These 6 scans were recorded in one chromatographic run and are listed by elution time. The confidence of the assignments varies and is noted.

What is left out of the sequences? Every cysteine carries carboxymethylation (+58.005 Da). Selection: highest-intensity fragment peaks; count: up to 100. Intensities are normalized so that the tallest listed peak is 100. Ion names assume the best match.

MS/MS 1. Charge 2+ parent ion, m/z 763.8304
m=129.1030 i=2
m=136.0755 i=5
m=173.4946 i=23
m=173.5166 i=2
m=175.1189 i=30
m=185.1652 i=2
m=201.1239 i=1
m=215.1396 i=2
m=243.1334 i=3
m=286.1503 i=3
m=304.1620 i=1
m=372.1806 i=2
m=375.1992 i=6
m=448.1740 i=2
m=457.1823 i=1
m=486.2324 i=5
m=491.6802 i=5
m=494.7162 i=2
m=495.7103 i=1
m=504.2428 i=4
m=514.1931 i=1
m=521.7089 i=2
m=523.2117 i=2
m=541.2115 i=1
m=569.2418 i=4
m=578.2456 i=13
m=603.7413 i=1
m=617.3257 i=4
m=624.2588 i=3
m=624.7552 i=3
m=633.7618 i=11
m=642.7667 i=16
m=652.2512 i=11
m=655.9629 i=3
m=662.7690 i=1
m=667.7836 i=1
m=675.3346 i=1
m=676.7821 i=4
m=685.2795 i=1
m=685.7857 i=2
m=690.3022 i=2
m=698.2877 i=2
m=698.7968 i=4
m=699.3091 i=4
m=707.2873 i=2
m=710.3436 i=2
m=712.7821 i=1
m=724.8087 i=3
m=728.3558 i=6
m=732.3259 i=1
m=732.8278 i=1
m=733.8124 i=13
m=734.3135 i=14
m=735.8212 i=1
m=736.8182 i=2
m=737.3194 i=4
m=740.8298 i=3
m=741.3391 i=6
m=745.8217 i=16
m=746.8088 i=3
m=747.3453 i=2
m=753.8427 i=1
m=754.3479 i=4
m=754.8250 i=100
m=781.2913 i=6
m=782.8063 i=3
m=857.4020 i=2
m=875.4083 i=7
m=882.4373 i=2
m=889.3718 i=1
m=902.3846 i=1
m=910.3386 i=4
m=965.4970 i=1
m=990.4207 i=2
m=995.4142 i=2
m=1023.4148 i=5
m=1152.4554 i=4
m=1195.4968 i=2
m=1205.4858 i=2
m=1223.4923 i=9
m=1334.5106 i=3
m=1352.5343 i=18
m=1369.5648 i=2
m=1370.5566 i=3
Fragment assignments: no ion series assigned
Proposed peptide: no confident match

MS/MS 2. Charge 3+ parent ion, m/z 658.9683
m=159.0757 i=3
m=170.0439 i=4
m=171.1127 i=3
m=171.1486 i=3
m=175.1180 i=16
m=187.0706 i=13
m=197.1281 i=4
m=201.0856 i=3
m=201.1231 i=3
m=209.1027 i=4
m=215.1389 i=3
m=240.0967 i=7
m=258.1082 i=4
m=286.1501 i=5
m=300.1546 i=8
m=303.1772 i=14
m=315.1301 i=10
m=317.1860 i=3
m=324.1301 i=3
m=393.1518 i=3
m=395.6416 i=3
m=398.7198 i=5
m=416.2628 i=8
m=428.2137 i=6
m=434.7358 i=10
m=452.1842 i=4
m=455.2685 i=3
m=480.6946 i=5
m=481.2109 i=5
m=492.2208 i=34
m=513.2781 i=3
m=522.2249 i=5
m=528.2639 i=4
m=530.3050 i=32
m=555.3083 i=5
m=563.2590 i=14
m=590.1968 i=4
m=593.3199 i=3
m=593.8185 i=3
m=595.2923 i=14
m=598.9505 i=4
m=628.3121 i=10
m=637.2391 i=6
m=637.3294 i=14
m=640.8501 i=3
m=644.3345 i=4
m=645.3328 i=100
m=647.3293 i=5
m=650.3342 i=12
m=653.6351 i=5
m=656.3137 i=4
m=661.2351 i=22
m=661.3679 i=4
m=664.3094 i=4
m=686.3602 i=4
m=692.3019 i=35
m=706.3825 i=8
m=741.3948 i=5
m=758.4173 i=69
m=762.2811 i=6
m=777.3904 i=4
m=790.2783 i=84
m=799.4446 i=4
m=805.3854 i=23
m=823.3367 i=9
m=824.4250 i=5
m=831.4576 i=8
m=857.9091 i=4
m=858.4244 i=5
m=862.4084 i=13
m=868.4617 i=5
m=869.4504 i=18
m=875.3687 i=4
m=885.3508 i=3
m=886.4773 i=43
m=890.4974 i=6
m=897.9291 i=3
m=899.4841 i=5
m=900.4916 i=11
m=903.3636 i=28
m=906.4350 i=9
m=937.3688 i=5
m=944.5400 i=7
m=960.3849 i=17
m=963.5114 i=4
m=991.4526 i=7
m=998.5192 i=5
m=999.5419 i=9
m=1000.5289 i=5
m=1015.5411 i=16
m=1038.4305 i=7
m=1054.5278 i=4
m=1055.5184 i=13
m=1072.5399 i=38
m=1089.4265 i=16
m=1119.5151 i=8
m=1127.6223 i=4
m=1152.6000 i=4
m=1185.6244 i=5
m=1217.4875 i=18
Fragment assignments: 175.1180 (y(1) +R), 303.1772 (y(2) +Q), 416.2628 (y(3) +L), 530.3050 (y(4) +N), 645.3328 (y(5) +D), 758.4173 (y(6) +I), 886.4773 (y(7) +Q), 1072.5399 (y(9) +GE), 1185.6244 (y(10) +L), 593.3199 (y(10)(2+)), 209.1027 (b(2) +HA), 324.1301 (b(3) +D), 590.1968 (b(5) +S(ph)V), 661.2351 (b(6) +A), 790.2783 (b(7) +E), 395.6416 (b(7)(2+)), 903.3636 (b(8) +L), 452.1842 (b(8)(2+)), 960.3849 (b(9) +G), 480.6946 (b(9)(2+)), 1089.4265 (b(10) +E), 1217.4875 (b(11) +Q), 286.1501 (y(2)-NH3), 513.2781 (y(4)-NH3), 628.3121 (y(5)-NH3), 741.3948 (y(6)-NH3), 868.4617 (y(7)-H2O), 869.4504 (y(7)-NH3), 434.7358 (y(7)-H2O(2+)), 1054.5278 (y(9)-H2O), 1055.5184 (y(9)-NH3), 528.2639 (y(9)-NH3(2+)), 393.1518 (b(4)-H3PO4), 492.2208 (b(5)-H3PO4), 563.2590 (b(6)-H3PO4), 692.3019 (b(7)-H3PO4), 805.3854 (b(8)-H3PO4), 885.3508 (b(8)-H2O), 862.4084 (b(9)-H3PO4), 991.4526 (b(10)-H3PO4), 1119.5151 (b(11)-H3PO4), 762.2811 (a(7)), 875.3687 (a(8)), 159.0757 (int(AD-CO)), 171.1127 (int(VA)), 187.0706 (int(AD)), 201.0856 (int(AE)), 240.0967 (int(EQ-H2O)), 258.1082 (int(EQ)), 300.1546 (int(VAE)), 315.1301 (int(GEQ)), 428.2137 (int(LGEQ)), 593.8185 (y(10)(2+) iso1)
Proposed peptide: HADS(ph)VAELGEQIDNLQR
Assignment confidence: confident, 98%
Modified residues: phosphorylation on S4
Explained intensity: 75%
Bonds covered: 14 of 16

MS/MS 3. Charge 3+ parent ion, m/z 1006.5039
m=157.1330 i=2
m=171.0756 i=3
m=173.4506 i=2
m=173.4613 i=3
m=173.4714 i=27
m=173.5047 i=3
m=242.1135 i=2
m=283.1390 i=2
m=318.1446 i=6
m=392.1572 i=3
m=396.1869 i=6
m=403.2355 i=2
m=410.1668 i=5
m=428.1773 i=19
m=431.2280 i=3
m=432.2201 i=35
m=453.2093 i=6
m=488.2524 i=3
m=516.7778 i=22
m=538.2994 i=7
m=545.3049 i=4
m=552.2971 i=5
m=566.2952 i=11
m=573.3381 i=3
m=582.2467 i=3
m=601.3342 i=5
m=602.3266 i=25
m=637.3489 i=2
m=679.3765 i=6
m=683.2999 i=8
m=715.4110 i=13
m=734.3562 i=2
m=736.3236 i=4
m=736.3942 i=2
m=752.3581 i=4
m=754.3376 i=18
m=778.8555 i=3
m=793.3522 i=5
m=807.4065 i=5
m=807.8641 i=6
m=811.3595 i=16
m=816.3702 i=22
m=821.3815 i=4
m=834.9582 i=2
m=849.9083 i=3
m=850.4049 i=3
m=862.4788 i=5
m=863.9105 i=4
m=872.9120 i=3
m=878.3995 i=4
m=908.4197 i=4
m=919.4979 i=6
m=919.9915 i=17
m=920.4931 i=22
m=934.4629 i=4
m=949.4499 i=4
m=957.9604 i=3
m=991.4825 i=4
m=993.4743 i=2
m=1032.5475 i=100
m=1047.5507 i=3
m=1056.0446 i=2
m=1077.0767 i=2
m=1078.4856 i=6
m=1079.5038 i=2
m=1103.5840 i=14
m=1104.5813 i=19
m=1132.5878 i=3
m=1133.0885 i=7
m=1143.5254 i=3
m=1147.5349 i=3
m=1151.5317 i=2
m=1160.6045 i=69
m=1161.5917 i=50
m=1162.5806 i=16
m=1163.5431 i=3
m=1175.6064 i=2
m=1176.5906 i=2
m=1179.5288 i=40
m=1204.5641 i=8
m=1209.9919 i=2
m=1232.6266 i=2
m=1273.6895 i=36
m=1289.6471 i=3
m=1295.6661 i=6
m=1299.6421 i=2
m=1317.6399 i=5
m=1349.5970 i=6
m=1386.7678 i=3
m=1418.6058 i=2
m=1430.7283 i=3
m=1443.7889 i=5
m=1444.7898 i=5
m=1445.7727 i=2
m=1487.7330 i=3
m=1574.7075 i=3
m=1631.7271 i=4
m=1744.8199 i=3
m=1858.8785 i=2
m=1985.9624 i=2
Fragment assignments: 432.2201 (y(4)), 545.3049 (y(5) +L), 602.3266 (y(6) +G), 715.4110 (y(7) +L), 862.4788 (y(8) +F), 919.4979 (y(9) +G), 1032.5475 (y(10) +P(ox)), 516.7778 (y(10)(2+)), 1103.5840 (y(11) +A), 552.2971 (y(11)(2+)), 1160.6045 (y(12) +G), 1273.6895 (y(13) +L), 637.3489 (y(13)(2+)), 1386.7678 (y(14) +I), 1443.7889 (y(15) +G), 834.9582 (y(17)(2+) +PQ), 919.9915 (y(19)(2+) +P(ox)G), 1132.5878 (y(24)(2+)), 1295.6661 (y(28)(2+)), 242.1135 (b(3) +GPS), 428.1773 (b(5) +GE), 582.2467 (b(7) +PG), 683.2999 (b(8) +T), 754.3376 (b(9) +A), 811.3595 (b(10) +G), 908.4197 (b(11) +P), 1078.4856 (b(13) +P(ox)G), 1179.5288 (b(14) +T), 1349.5970 (b(16) +P(ox)G), 1574.7075 (b(18) +PQ), 1631.7271 (b(19) +G), 1744.8199 (b(20) +I), 1985.9624 (b(23) +LGA), 410.1668 (b(5)-H2O), 736.3236 (b(9)-H2O), 793.3522 (b(10)-H2O), 1151.5317 (a(14)), 171.0756 (int(P(ox)G)), 283.1390 (int(GPQ)), 318.1446 (int(P(ox)GF)), 396.1869 (int(P(ox)GPQ)), 431.2280 (int(P(ox)GFL)), 453.2093 (int(P(ox)GPQG)), 488.2524 (int(P(ox)GFLG)), 566.2952 (int(P(ox)GPQGI)), 601.3342 (int(P(ox)GFLGL)), 920.4931 (y(19)(2+) iso1), 1104.5813 (y(11) iso1), 1133.0885 (y(24)(2+) iso1), 1444.7898 (y(15) iso1)
Proposed peptide: GPSGEPGTAGPP(ox)GTP(ox)GPQGILGAP(ox)GFLGLP(ox)GSR
Assignment confidence: tentative, 60%
Other contenders: GPSGEPGTAGP(ox)PGTP(ox)GPQGILGAP(ox)GFLGLP(ox)GSR [doubtful, 10%]
The fragments leave the site open.

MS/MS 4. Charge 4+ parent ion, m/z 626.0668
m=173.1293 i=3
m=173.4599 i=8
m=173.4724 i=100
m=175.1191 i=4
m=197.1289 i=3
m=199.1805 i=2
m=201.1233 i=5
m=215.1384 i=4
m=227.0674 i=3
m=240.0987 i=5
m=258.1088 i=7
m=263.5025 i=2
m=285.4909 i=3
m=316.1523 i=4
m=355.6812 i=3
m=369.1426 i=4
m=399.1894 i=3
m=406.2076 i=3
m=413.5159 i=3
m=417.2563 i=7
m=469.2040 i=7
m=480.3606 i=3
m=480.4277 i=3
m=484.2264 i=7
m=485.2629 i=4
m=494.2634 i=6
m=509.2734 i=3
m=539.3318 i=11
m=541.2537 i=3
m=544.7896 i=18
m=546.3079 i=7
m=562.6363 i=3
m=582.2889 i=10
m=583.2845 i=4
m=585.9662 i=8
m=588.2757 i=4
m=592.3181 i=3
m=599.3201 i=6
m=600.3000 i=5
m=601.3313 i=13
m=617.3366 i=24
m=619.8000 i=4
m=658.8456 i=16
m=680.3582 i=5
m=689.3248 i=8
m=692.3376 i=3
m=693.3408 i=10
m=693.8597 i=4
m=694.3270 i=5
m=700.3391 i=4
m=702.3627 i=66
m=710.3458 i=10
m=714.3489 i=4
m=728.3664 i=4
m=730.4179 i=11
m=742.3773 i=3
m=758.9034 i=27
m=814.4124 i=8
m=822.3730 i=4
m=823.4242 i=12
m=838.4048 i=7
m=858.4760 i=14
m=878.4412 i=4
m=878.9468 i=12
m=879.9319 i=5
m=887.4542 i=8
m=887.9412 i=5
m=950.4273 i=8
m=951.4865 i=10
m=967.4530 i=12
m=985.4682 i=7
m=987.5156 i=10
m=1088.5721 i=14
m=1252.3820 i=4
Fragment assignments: 175.1191 (y(1) +R), 417.2563 (y(4) +GGK), 546.3079 (y(5) +E), 617.3366 (y(6) +A), 730.4179 (y(7) +I), 858.4760 (y(8) +Q), 987.5156 (y(9) +E), 494.2634 (y(9)(2+)), 1088.5721 (y(10) +T), 544.7896 (y(10)(2+)), 601.3313 (y(11)(2+) +L), 658.8456 (y(12)(2+) +D), 702.3627 (y(13)(2+) +S), 758.9034 (y(14)(2+) +I), 823.4242 (y(15)(2+) +E), 887.4542 (y(16)(2+) +Q), 951.4865 (y(17)(2+) +Q), 600.3000 (b(5)), 728.3664 (b(6) +Q), 985.4682 (b(8) +QE), 599.3201 (y(6)-H2O), 485.2629 (y(9)-H2O(2+)), 592.3181 (y(11)-H2O(2+)), 814.4124 (y(15)-H2O(2+)), 878.4412 (y(16)-H2O(2+)), 878.9468 (y(16)-NH3(2+)), 227.0674 (b(2)-H2O), 469.2040 (b(4)-H2O), 582.2889 (b(5)-H2O), 710.3458 (b(6)-H2O), 355.6812 (b(6)-H2O(2+)), 838.4048 (b(7)-H2O), 967.4530 (b(8)-H2O), 484.2264 (b(8)-H2O(2+)), 173.1293 (int(IS-CO)), 197.1289 (int(LT-H2O)), 201.1233 (int(IS)), 215.1384 (int(LT)), 240.0987 (int(QE-H2O)), 258.1088 (int(QE)), 316.1523 (int(ISD))
Proposed peptide: EN(deam)KNLQQEISDLTEQIAEGGKR
Assignment confidence: tentative, 60%
Other contenders: ENKN(deam)LQQEISDLTEQIAEGGKR [doubtful, 35%]
The fragments leave the site open.

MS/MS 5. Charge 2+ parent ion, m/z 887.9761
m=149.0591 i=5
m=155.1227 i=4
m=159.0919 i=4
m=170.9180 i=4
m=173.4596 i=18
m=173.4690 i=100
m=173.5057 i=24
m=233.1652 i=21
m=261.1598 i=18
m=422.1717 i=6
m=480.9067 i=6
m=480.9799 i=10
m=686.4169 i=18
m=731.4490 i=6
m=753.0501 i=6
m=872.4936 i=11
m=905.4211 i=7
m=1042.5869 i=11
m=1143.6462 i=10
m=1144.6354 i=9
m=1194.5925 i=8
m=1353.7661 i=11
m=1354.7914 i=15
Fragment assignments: 686.4169 (y(6)), 872.4936 (y(7) +W), 1042.5869 (y(9) +GL), 1143.6462 (y(10) +T), 1353.7661 (y(12) +PL), 261.1598 (b(2) +FI), 422.1717 (b(3) +C), 233.1652 (a(2)), 159.0919 (imm. W)
Proposed peptide: FICPLTGLWPIN(deam)TLK
Assignment confidence: leaning, 80%

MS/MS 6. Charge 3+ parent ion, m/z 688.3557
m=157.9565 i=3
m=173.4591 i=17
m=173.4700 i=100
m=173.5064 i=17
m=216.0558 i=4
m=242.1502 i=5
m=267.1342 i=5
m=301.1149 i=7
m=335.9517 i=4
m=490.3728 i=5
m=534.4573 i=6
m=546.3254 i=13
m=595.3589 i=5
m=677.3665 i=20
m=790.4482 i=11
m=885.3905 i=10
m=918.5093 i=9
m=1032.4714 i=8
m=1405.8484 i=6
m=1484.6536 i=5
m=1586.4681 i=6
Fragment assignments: 546.3254 (y(5)), 677.3665 (y(6) +M), 790.4482 (y(7) +L), 918.5093 (y(8) +Q), 301.1149 (b(3) +N(deam)GQ), 885.3905 (b(8)), 1032.4714 (b(9) +F)
Proposed peptide: N(deam)GQVELNEFLQLMSAIQK
Assignment confidence: fairly confident, 85%
Modified residues: deamidation on N1
Explained intensity: 29%
Bonds covered: 7 of 17

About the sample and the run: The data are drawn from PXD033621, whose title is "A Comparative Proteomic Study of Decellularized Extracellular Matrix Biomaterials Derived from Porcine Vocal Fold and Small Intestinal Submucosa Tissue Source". Sample: Sus scrofa. Recorded for this sample: material: vocal fold; treatment: native (not decellularized). The enzyme used for digestion was trypsin. Spectrometer: Orbitrap Fusion.